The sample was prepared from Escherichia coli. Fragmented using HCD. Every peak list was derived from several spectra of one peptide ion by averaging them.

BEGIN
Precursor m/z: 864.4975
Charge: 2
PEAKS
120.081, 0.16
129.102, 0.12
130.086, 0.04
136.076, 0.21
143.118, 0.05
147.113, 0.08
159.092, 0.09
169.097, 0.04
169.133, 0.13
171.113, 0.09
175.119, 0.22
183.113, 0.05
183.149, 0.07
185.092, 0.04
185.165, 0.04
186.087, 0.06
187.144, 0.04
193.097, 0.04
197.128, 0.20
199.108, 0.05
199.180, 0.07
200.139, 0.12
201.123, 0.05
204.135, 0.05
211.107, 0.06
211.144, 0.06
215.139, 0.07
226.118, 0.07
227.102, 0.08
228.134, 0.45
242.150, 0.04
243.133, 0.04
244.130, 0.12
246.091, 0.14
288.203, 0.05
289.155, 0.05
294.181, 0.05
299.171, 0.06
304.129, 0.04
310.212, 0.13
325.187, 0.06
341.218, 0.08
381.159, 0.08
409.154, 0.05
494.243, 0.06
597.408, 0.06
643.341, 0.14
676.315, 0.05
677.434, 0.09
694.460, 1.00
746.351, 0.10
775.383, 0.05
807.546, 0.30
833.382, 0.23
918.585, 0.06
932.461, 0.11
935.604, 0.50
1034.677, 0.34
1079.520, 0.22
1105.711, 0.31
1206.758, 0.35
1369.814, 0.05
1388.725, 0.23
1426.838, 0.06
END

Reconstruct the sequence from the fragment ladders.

Precursor (2+) at m/z 864.4975: neutral mass 1726.980 Da.

In the y series, reading runs from the C-terminus and begins at water plus a proton (19.018):
y1 175.119: +156.101 = R
y2 288.203: +113.084 = L/I
y? 597.408: +309.205 = a stretch that the mass alone does not identify
y? 694.460: +97.052 = P
y? 807.546: +113.086 = L/I
y? 935.604: +128.058 = Q
y? 1034.677: +99.073 = V
y? 1105.711: +71.034 = A
y? 1206.758: +101.047 = T
y? 1369.814: +163.056 = Y
y? 1426.838: +57.024 = G
Last y -> MH+ (whole peptide): 301.15 = a stretch that the mass alone does not identify

These steps get as far as [gap 301.15]GYTAVQLP[gap 309.205]LR, leaving the gaps open. Any L could be I.

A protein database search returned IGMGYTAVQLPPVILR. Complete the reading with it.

301.15: IGM, 301.146 by calculation
309.205: PVI, 309.205 by calculation
The whole peptide comes to 1726.980 Da, against 1726.980 measured.

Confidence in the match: firm, 99%
Ions assigned: {"immonium Y": 136.076, "a(2)": 143.118, "internal PV-CO": 169.133, "b(2)": 171.113, "y(1)": 175.119, "internal LP-CO": 183.149, "internal PV": 197.128, "internal VQ-CO": 200.139, "internal LP": 211.144, "internal VQ": 228.134, "internal QL": 242.150, "internal GMG": 246.091, "y(2)": 288.203, "internal PPV": 294.181, "internal AVQ": 299.171, "internal PVI": 310.212, "internal VQL": 341.218, "internal GMGY": 409.154, "y(5)": 597.408, "b(7)-H2O": 676.315, "y(6)-NH3": 677.434, "y(6)": 694.460, "b(8)-H2O": 775.383, "y(7)": 807.546, "y(8)-NH3": 918.585, "y(8)": 935.604, "y(9)": 1034.677, "y(10)": 1105.711, "y(11)": 1206.758, "y(12)": 1369.814, "y(13)": 1426.838}